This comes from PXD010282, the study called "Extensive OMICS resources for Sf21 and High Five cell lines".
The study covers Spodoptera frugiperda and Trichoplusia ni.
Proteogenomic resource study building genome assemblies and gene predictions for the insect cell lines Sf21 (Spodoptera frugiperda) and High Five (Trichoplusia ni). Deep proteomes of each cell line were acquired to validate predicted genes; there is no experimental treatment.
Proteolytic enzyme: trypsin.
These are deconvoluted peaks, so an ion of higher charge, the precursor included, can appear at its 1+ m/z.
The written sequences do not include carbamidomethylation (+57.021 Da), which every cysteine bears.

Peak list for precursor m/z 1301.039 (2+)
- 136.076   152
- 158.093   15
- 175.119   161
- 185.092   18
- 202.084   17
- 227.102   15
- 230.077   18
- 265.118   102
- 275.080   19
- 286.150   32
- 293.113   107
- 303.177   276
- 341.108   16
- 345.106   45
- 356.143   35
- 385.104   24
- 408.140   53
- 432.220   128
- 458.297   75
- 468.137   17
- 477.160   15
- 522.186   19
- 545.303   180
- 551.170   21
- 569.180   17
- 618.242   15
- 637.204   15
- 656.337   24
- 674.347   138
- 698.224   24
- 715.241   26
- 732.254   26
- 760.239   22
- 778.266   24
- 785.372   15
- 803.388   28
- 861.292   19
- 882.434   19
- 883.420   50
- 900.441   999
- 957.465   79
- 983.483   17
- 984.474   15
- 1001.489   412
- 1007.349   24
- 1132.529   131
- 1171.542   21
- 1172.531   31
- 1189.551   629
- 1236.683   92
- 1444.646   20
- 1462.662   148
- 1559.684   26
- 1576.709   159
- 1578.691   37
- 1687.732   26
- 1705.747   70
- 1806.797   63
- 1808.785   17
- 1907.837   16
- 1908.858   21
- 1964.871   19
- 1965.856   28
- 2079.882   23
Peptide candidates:
1. YEDNN(+0.98)GTTENCLGMTPEELEQR (0.98)
Modifications: deamidation on N5 | Chemical formula: C104H161N29O45S2 | Share of listed intensity explained: 87% | Backbone bonds with an ion: 19 of 21 | Measured neutral mass: 2600.063 Da
Labelled peaks:
y1 +R: 175.12
y2 +Q: 303.18
y3 +E: 432.22
y4 +L: 545.30
y5 +E: 674.35
y6 +E: 803.39
y7 +P: 900.44
y8 +T: 1001.49
y9 +M: 1132.53
y10 +G: 1189.55
y12 +CL: 1462.66
y13 +N: 1576.71
y14 +E: 1705.75
y15 +T: 1806.80
y16 +T: 1907.84
y17 +G: 1964.87
y18 +N(+0.98): 2079.88
b2 +YE: 293.11
b3 +D: 408.14
b4 +N: 522.19
b5 +N(+0.98): 637.20
y1-NH3: 158.09
y2-NH3: 286.15
y5-H2O: 656.34
y6-H2O: 785.37
y7-H2O: 882.43
y7-NH3: 883.42
y8-H2O: 983.48
y10-H2O: 1171.54
y10-NH3: 1172.53
y12-H2O: 1444.65
y13-NH3: 1559.68
y14-H2O: 1687.73
b9-H2O: 1007.35
a2: 265.12
PE internal: 227.10
DN internal: 230.08
NC internal: 275.08
DNN(+0.98) internal: 345.11
PEE internal: 356.14
Imm-Y: 136.08